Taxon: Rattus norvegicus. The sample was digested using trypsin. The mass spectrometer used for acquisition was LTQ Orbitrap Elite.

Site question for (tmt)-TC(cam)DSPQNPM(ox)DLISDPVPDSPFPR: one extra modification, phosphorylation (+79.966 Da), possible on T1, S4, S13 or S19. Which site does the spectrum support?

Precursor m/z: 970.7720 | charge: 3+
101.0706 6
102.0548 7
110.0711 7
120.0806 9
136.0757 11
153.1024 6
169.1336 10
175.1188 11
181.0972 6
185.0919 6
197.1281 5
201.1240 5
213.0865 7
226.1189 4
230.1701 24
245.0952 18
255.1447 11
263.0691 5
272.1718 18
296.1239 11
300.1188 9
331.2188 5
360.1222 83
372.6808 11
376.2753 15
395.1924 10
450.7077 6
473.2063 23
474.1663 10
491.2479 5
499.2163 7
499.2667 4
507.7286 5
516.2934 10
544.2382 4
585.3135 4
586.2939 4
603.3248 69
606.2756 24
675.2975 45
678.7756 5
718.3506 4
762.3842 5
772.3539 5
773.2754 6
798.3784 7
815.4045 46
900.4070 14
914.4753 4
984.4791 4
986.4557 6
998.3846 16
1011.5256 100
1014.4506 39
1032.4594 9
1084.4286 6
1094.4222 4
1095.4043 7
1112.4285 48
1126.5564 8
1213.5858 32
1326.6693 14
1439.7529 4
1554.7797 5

Modification at S4 explains b1+ at 331.2188, b2+ at 491.2479 and b3+ at 606.2756; modification at T1 does not. A fit to b6+ at 998.3846, b7+ at 1112.4285 and y11+ at 1213.5858 is obtained with S4 and not with S13. On the basis of y5+ at 603.3248, y9+ at 1011.5256 and b7+ at 1112.4285, the site that fits is S4, not S19. S4 bears the modification, and the peptide is (tmt)-TC(cam)DS(ph)PQNPM(ox)DLISDPVPDSPFPR.

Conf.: firm, 99%
Annotation:
101.07  immonium Q
120.08  immonium F
169.13  internal PV-CO
175.12  y1+
185.09  internal SP
197.13  internal PV
201.12  internal IS
213.09  internal DP
226.12  internal PQ
230.17  cleaved tag
245.10  internal PM(ox)
255.14  y2-NH3+
263.07  internal M(ox)D
272.17  y2+
300.12  internal SDP
331.22  b1+
360.12  internal PM(ox)D
473.21  internal PM(ox)DL
474.17  internal NPM(ox)D
491.25  b2+
499.27  y4-NH3+
516.29  y4+
544.24  internal PDSPF
585.31  y5-H2O+
586.29  y5-NH3+
603.32  y5+
606.28  b3+
675.30  b4-H3PO4+
718.35  y6+
772.35  b5-H3PO4+
773.28  b4+
798.38  y7-NH3+
815.40  y7+
900.41  b6-H3PO4+
914.48  y8+
998.38  b6+
1011.53  y9+
1014.45  b7-H3PO4+
1084.43  a7+
1094.42  b7-H2O+
1095.40  b7-NH3+
1112.43  b7+
1126.56  y10+
1213.59  y11+
1326.67  y12+
1439.75  y13+
1554.78  y14+